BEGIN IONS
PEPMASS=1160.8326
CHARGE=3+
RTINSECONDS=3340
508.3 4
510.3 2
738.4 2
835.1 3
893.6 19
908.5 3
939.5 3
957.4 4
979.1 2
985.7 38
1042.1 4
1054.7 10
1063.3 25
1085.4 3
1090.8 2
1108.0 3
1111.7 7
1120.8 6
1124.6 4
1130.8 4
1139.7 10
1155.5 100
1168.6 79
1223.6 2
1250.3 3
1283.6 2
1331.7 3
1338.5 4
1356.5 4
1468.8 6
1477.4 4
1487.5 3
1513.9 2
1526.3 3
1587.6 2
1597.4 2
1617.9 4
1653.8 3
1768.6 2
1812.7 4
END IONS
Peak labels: 508.3 [y4+] | 738.4 [y6+] | 908.5 [y8+] | 1168.6 [y10+] | 1283.6 [y11+] | 1812.7 [y16+] | 1063.3 [y18++] | 1120.8 [y19++] | 893.6 [y22+++] | 1477.4 [y25++] | 1356.5 [b12+] | 835.1 [b14++] | 1653.8 [b29++] | 1054.7 [y18-NH3++] | 510.3 [b5-H2O+] | 1338.5 [b12-H2O+]
Candidate peptides: {"QVGQDGC[Carbamidomethyl]GYFEDRRPSANC[Carbamidomethyl]DPYAVTEAMMR": "90%"}
Chemical formula: C143H218N44O50S4; Intensity explained: 45%; Cleavages seen: 11 of 29; Protein match: Glutamine synthetase (LOC110087437, A0A6J0UVP6); Location: 328-357; Observed mass: 3479.476 Da; Order not fixed by the main ion series: Q1-D5, G6-G8, Y9-E11, P15-C19, P21-Y22, A23-V24, T25-E26, A27-M29

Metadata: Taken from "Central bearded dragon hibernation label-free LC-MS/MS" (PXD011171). Organism of origin: Pogona vitticeps. The study profiles transcriptome and proteome changes across the hibernation season in a reptile, the central bearded dragon. Brain, heart and skeletal muscle were taken from three male animals per time point; proteomics compared late hibernation with 2 months post-arousal using label-free quantification. Digest: trypsin. Analysis was carried out on Orbitrap Fusion Lumos. MS2 resolution: low (0.5 m/z tolerance).